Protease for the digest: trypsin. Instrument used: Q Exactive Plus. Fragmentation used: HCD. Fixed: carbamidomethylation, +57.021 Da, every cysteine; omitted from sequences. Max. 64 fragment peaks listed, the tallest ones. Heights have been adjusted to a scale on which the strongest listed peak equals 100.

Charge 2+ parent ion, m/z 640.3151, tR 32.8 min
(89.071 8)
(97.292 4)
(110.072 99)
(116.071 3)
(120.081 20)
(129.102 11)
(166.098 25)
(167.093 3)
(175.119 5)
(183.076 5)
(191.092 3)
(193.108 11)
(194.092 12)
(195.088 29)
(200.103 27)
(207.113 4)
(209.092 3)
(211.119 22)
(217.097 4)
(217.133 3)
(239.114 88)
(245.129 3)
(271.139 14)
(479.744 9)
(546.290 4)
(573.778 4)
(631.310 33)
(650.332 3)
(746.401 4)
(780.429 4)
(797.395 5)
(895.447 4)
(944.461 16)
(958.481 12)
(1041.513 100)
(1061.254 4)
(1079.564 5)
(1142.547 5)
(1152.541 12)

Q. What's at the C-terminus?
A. Proline, symbol P.

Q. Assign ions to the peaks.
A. immonium H 110.07, y1 116.07, immonium F 120.08, a2 211.12, internal-PF-CO 217.13, b2 239.11, internal-PF 245.13, b9-H2O^2 573.78, parent-H2O^2 631.31, y5 650.33, y6 797.40, y7 944.46, y8 1041.51

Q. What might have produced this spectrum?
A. HTPFFTNYRP, 99%